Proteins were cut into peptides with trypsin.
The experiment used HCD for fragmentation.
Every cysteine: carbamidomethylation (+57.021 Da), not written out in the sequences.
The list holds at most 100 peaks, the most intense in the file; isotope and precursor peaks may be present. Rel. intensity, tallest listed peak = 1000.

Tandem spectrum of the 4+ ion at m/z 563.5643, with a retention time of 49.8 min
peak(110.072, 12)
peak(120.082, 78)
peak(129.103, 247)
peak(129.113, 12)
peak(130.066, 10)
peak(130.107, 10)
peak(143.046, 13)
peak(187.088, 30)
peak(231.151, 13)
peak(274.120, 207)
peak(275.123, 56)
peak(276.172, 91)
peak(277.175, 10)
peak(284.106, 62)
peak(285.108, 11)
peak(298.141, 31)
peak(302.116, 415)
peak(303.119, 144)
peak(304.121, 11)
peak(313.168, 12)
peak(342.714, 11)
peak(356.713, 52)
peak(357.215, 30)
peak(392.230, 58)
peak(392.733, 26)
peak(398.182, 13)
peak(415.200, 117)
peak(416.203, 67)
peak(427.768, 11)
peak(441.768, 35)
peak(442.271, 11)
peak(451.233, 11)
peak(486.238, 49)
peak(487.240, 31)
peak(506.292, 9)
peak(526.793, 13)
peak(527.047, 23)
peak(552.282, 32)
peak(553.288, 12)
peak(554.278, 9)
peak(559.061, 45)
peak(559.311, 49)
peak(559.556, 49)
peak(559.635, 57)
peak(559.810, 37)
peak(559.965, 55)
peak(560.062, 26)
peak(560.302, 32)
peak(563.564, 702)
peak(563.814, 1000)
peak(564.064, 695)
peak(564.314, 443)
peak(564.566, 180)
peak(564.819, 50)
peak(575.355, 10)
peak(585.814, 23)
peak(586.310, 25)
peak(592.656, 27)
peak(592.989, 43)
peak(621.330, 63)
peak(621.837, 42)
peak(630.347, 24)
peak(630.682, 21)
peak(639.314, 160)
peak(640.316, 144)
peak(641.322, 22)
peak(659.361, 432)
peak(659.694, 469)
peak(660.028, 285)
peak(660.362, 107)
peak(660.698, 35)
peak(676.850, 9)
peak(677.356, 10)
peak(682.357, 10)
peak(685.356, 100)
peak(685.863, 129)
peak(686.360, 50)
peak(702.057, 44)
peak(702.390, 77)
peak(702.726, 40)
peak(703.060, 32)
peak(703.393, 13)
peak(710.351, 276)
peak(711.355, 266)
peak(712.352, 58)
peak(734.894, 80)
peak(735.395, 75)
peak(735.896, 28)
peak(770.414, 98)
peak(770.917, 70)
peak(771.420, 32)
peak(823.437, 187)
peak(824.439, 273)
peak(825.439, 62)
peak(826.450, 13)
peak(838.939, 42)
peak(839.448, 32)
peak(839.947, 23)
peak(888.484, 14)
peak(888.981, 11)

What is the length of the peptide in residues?
The peptide is 19 residues long.

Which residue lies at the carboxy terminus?
Arginine, written R.

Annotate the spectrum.
y4^2+ (313.168), y9^2+ (585.814), y10^2+ +A (621.330), y11^2+ +Q (685.356), y12^2+ +V (734.894), y13^2+ +A (770.414), y14^2+ +H (838.939), y14^3+ (559.635), y15^2+ +V (888.484), y15^3+ (592.656), y16^3+ +I (630.347), y17^3+ +S (659.361), y18^3+ +K (702.057), y18^4+ (526.793), b2 +FK (276.172), b5 +SIV (575.355), b6^2+ +H (356.713), b7^2+ +A (392.230), b8^2+ +V (441.768), y11-17^2+ (676.850), prec-18^4+ (559.061), prec-17^4+ (559.311), prec^4+ (563.564), imm H (110.072), imm F (120.082), imm R (129.113), b2 13C (277.175), b6^2+ 13C (357.215), b7^2+ 13C (392.733), b8^2+ 13C (442.271), y18^4+ 13C (527.047), y14^3+ 13C (559.965), y14^3+ 13C2 (560.302), prec^4+ 13C (563.814), prec^4+ 13C2 (564.064), prec^4+ 13C3 (564.314), y9^2+ 13C (586.310), y15^3+ 13C (592.989), y10^2+ 13C (621.837), y16^3+ 13C (630.682), y17^3+ 13C (659.694), y17^3+ 13C2 (660.028), y17^3+ 13C3 (660.362), y11-17^2+ 13C (677.356), y11^2+ 13C (685.863), y11^2+ 13C2 (686.360), y18^3+ 13C (702.390), y18^3+ 13C2 (702.726), y18^3+ 13C3 (703.060), y12^2+ 13C (735.395), y12^2+ 13C2 (735.896), y13^2+ 13C (770.917), y13^2+ 13C2 (771.420), y14^2+ 13C (839.448), y14^2+ 13C2 (839.947), y15^2+ 13C (888.981)

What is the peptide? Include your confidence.
FKSIVHAVQAGIFVERMYR [0.99]